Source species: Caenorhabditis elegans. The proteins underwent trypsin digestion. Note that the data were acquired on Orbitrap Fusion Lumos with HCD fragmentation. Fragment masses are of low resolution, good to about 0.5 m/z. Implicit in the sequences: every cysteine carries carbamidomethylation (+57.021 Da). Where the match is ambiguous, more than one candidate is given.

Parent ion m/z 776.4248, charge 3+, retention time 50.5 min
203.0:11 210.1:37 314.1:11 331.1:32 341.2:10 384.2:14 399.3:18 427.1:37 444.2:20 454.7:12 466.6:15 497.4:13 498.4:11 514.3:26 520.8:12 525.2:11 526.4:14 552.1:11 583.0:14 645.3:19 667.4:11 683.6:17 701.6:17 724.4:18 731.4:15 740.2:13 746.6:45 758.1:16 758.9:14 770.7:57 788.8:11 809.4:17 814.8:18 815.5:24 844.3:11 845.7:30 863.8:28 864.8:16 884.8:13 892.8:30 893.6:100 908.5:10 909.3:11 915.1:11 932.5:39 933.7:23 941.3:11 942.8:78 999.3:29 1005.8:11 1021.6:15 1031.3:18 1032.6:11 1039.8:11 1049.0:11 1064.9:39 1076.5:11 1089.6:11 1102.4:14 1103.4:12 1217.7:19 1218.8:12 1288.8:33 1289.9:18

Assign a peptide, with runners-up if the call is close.
QAMLVGVNLLADAVSVTMGPKGR 99%

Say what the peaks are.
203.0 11 none
210.1 37 none
314.1 11 b3-17
331.1 32 b3
341.2 10 none
384.2 14 none
399.3 18 none
427.1 37 b4-17
444.2 20 b4
454.7 12 none
466.6 15 none
497.4 13 none
498.4 11 none
514.3 26 y5
520.8 12 none
525.2 11 b5-18
526.4 14 b5-17
552.1 11 y11^2+
583.0 14 none
645.3 19 y6
667.4 11 none
683.6 17 none
701.6 17 y14^2+
724.4 18 none
731.4 15 none
740.2 13 none
746.6 45 y7
758.1 16 y15^2+
758.9 14 none
770.7 57 parent-18^3+
788.8 11 none
809.4 17 none
814.8 18 none
815.5 24 none
844.3 11 none
845.7 30 y8
863.8 28 none
864.8 16 none
884.8 13 none
892.8 30 none
893.6 100 none
908.5 10 b9-18
909.3 11 none
915.1 11 none
932.5 39 y9
933.7 23 y9 isotope
941.3 11 none
942.8 78 y19^2+
999.3 29 y20^2+
1005.8 11 none
1021.6 15 b10-18
1031.3 18 none
1032.6 11 none
1039.8 11 b10 or b21-18^2+
1049.0 11 b21^2+
1064.9 39 y21^2+
1076.5 11 none
1089.6 11 none
1102.4 14 none
1103.4 12 none
1217.7 19 y12
1218.8 12 y12 isotope
1288.8 33 y13
1289.9 18 y13 isotope

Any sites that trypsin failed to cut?
Yes, 1; the enzyme did not cut after K21.